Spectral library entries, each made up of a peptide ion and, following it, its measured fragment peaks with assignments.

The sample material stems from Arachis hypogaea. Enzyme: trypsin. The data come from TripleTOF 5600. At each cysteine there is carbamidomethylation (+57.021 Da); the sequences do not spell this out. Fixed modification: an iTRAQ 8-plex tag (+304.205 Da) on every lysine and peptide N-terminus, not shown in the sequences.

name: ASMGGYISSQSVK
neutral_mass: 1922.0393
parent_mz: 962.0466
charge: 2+
mz_values: [141.099,143.102,145.107,201.185,205.194,219.194,305.209,323.232,369.175,376.248,376.267,401.158,451.311,463.277,550.379,576.320,594.318,609.268,637.432,651.343,670.369,708.360,835.384,843.404,844.449,852.497,871.432,939.539,953.015,984.494,1053.596,1272.721,1286.622,1329.702,1329.774,1330.723,1356.654,1373.679,1454.714,1454.808,1472.705,1472.800,1923.073]
intensity_values: [49,157,72,133,72,182,84,48,43,233,60,36,330,108,60,72,96,63,72,48,36,84,39,61,48,88,196,196,87,169,75,73,84,73,84,66,60,63,48,51,97,79,1000]
annotation: [null,null,null,null,null,null,"cleaved tag",null,null,"b1",null,null,"y1","b2","y2","b3-H2O","b3",null,null,"b4",null,"b5",null,null,null,"y5","b6","y6","prec-H2O(2+)","b7",null,"y9","b10","y10",null,null,"b11-NH3","b11","b12-H2O",null,"b12",null,null]
Probability correct: 99%

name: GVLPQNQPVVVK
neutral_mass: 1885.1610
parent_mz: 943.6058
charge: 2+
mz_values: [145.105,163.112,168.066,197.133,201.182,219.192,341.151,357.191,362.223,362.250,433.293,433.318,451.318,461.280,461.297,461.313,468.217,546.393,550.377,574.355,574.383,574.407,619.302,627.385,649.431,649.481,664.353,703.383,748.468,763.423,773.397,799.469,834.499,845.579,862.458,878.422,913.542,935.576,1041.612,1087.664,1231.691,1237.718,1261.663,1312.781,1312.847,1336.760,1425.843,1426.817,1435.823,1435.910,1436.871]
intensity_values: [147,128,73,111,261,207,60,84,228,73,187,205,429,188,355,317,147,148,228,186,1000,224,73,92,92,60,111,56,56,55,55,97,74,316,84,55,92,92,355,92,55,74,60,561,149,130,75,60,55,55,74]
annotation: [null,null,null,null,null,null,null,null,null,null,null,null,"y1",null,"b2",null,"internal PQNQ","a3","y2",null,"b3",null,null,null,null,null,null,null,null,null,null,null,null,"y5",null,null,"b6",null,"b7","y7",null,"b9",null,"y9",null,null,null,null,null,null,null]
Probability correct: 99%

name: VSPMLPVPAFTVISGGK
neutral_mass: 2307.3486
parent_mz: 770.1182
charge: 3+
mz_values: [110.075,136.081,138.039,141.105,143.108,147.112,163.116,169.102,201.186,203.189,205.193,219.199,221.198,255.089,259.099,288.177,305.214,317.180,323.229,365.206,399.168,399.202,399.217,404.279,417.223,418.294,444.264,451.315,491.296,491.320,498.276,508.340,547.320,548.365,562.337,565.348,565.369,580.350,652.370,652.389,691.403,719.372,719.440,747.433,765.463,774.447,815.457,831.431,832.477,832.511,864.513,887.470,929.531,1001.522,1016.521,1028.561,1028.592,1028.615,1028.631,1063.541,1100.617,1197.670,1537.983,2002.117]
intensity_values: [263,201,188,281,296,184,221,295,738,239,183,521,240,387,369,194,469,200,169,299,179,828,311,483,297,292,186,980,225,207,241,250,183,206,186,331,443,168,278,535,197,405,183,247,553,234,214,220,993,330,169,173,347,206,188,368,1000,626,222,276,174,242,353,480]
annotation: [null,null,null,null,null,null,null,null,null,null,null,null,null,null,null,null,null,null,null,null,null,null,null,"b1",null,null,null,"y1",null,"b2",null,"y2",null,null,null,null,"y3",null,null,"y4",null,null,null,null,"y5",null,null,null,"b5",null,null,null,"b6",null,null,null,null,"b7",null,null,null,null,null,null]
Probability correct: 99%